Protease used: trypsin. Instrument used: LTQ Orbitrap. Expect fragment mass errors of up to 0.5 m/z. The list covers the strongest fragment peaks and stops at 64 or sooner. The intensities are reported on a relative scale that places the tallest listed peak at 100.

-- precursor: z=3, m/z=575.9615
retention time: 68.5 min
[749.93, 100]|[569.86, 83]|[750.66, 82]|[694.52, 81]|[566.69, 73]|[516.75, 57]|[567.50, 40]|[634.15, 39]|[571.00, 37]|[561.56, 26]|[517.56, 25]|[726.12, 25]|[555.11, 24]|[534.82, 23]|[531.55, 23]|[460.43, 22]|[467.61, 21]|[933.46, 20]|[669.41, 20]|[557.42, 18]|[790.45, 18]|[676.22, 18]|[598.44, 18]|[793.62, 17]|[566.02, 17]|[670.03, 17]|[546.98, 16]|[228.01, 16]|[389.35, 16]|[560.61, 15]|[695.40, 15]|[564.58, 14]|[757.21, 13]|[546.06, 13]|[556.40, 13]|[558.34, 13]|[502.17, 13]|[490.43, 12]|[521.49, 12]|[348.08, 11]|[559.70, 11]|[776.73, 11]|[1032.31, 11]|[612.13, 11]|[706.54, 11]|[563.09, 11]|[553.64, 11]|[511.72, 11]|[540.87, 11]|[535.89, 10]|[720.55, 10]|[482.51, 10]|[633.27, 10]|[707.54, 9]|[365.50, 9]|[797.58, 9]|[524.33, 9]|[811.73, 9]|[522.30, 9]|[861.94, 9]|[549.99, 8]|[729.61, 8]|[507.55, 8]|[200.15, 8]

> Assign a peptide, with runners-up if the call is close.
1. NLFDASVDAVYAALEK (confident)

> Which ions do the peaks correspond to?
348.08 -> y6 2+, 389.35 -> y3, 460.43 -> y4, 467.61 -> b9 2+, 490.43 -> b4 or y9 2+, 516.75 -> b10 2+, 531.55 -> y5, 561.56 -> b5, 598.44 -> b11 2+, 634.15 -> b12 2+, 669.41 -> b13 2+, 694.52 -> y6, 695.40 -> y6 M+1, 726.12 -> b14 2+, 749.93 -> y14 2+, 790.45 -> b15 2+, 793.62 -> y7, 933.46 -> b9